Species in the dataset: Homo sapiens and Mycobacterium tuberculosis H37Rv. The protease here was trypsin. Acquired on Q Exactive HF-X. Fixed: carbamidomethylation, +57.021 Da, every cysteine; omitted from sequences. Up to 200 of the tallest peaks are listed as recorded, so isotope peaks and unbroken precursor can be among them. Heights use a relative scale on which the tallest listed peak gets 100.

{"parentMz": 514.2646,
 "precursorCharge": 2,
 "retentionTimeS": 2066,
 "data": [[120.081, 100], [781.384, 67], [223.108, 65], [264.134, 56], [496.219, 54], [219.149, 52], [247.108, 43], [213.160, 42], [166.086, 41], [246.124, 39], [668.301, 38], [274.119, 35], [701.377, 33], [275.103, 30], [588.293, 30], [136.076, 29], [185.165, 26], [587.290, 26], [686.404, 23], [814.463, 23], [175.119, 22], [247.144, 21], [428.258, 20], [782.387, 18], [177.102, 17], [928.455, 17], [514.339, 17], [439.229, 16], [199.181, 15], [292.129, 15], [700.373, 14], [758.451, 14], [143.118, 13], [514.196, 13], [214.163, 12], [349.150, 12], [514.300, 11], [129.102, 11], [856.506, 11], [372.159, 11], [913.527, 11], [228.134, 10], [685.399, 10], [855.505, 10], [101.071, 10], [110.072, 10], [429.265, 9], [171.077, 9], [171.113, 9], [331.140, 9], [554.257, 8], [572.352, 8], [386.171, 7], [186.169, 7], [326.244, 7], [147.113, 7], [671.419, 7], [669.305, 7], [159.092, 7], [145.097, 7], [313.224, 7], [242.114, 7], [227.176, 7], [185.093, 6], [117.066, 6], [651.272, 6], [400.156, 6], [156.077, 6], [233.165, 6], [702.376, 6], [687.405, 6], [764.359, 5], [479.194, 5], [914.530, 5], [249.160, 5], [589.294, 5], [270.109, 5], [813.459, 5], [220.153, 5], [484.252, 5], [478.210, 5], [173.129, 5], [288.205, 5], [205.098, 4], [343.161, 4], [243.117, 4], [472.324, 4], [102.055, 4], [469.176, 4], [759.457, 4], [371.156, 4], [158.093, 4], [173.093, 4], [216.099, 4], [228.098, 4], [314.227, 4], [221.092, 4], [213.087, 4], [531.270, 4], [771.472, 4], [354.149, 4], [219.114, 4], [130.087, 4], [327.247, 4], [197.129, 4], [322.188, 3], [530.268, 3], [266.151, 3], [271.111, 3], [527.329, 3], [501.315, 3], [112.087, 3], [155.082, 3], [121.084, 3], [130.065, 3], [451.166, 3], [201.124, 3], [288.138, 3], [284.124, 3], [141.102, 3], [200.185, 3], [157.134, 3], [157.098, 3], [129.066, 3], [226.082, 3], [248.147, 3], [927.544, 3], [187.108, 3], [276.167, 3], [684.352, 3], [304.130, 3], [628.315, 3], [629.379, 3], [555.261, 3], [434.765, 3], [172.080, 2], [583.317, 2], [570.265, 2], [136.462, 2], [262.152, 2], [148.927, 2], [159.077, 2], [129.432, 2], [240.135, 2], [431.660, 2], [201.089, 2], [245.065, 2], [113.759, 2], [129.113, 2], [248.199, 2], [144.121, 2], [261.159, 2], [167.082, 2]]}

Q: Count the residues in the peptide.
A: Peptide length = 8 residues.

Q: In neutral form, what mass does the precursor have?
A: Applying (m/z − 1.00728) × 2 yields 1026.515 Da.

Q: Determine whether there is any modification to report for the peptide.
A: No, nothing to report.

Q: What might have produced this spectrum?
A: VFLNDYTR, 99%

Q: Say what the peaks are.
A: 112.087 is imm(R-NH3), 120.081 is imm(F), 121.084 is imm(F)+i, 129.113 is imm(R), 136.076 is imm(Y), 158.093 is y1-NH3, 175.119 is y1, 219.149 is a2, 220.153 is a2+i, 247.144 is b2, 248.147 is b2+i, 276.167 is y2, 343.161 is LND internal, 439.229 is y3, 554.257 is y4, 555.261 is y4+i, 651.272 is y5-NH3, 668.301 is y5, 669.305 is y5+i, 764.359 is y6-NH3, 781.384 is y6, 782.387 is y6+i, 928.455 is y7

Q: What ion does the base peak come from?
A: m/z 120.081 represents imm(F), namely the immonium ion of phenylalanine.

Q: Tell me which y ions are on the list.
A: y1, y2, y3, y4, y5, y6 and y7.

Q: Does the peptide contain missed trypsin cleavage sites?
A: Missed cleavages: none.